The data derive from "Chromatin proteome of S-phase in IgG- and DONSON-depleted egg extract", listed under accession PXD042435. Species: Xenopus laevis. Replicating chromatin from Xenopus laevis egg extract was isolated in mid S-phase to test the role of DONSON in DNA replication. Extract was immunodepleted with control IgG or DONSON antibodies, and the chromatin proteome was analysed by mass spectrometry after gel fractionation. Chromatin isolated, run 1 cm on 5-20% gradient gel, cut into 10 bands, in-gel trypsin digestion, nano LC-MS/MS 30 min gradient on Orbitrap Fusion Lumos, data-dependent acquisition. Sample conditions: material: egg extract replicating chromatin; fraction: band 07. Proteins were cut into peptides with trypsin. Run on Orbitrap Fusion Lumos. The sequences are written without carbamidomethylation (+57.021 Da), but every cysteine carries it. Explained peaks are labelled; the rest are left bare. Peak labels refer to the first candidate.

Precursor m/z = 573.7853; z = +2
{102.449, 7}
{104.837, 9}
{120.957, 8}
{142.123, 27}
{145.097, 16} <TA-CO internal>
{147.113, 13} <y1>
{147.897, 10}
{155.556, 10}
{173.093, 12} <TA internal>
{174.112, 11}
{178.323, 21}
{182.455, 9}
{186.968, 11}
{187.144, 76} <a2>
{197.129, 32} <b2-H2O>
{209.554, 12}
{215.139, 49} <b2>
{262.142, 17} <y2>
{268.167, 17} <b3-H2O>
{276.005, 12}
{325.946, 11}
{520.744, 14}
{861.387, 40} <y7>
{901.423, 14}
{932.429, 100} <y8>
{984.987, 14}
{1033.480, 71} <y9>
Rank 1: ITANEEQVDK
Est. probability: 99%
Mods: none; Formula: C47H79N13O20; Calculated monoisotopic mass: 1145.5564 Da; Precursor error: -0.3 ppm; Matched intensity: 69%; Bonds covered: 5 of 9; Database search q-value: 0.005; Residues whose order the peaks leave open: N4-V8